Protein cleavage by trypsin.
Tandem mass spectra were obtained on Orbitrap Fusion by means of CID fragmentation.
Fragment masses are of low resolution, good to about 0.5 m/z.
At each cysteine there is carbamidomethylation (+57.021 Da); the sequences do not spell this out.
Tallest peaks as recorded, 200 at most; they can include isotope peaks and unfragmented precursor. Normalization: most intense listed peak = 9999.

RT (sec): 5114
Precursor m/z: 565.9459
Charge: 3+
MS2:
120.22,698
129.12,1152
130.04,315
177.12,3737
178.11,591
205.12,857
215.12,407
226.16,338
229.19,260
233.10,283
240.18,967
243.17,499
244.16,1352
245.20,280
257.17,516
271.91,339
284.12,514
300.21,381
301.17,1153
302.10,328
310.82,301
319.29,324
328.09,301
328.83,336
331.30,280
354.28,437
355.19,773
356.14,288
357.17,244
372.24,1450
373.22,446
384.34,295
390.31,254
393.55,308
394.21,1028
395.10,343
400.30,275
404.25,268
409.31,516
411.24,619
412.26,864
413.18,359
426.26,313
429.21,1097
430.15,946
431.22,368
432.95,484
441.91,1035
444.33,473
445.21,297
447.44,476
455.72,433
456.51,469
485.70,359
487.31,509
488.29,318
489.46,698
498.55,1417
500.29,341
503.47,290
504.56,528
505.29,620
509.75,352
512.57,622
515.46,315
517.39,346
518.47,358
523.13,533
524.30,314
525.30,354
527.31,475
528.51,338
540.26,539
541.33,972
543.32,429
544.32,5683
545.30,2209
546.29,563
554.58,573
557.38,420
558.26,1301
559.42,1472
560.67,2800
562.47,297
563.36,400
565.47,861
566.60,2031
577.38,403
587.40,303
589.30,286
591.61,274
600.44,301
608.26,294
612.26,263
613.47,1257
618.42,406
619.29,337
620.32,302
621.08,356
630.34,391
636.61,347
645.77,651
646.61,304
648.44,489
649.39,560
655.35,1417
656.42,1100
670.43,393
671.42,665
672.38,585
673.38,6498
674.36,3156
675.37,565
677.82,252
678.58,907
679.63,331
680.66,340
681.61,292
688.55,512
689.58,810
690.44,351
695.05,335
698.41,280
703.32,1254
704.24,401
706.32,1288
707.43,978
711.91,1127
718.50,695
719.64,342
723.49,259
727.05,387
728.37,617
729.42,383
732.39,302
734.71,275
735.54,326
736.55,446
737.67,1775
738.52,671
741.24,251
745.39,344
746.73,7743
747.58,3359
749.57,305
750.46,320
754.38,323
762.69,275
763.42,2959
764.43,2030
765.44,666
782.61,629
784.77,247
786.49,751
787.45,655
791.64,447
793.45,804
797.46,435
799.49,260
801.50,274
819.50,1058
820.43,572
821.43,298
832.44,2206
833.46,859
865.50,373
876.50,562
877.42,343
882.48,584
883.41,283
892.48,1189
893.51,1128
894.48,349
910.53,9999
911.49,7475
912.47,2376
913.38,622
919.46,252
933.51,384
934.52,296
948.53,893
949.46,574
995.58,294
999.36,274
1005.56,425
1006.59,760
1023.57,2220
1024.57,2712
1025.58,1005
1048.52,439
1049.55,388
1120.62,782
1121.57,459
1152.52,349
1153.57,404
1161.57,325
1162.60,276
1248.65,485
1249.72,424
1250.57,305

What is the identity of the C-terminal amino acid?
It is proline (P).

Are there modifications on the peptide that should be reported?
No, nothing to report.

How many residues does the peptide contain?
15 residues.

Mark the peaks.
910.53 b8; 746.73 y13^2; 911.49 b8 M+1; 673.38 y6; 544.32 y5; 177.12 a2; 674.36 y6 M+1; 763.42 b7; 1023.57 b9; 545.30 y5 M+1; 372.24 y3; 655.35 y6-H2O; 244.16 y2 or y4^2; 703.32 y12^2; 892.48 b8-H2O; 205.12 b2; 786.49 y7; 120.22 imm F; 487.31 y4; 648.44 b6; 373.22 y3 M+1; 1048.52 y9; 933.51 y8; 1152.52 b10

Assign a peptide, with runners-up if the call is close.
GFSDKLDFLEGDQKP
Posterior probability: 0.99

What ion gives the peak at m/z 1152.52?
m/z: 1152.52 | Ion: b10 | Description: the first 10 residues (GFSDKLDFLE), charge 1+

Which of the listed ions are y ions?
y3, y4, y5, y6, y7, y8, y9, y12 and y13.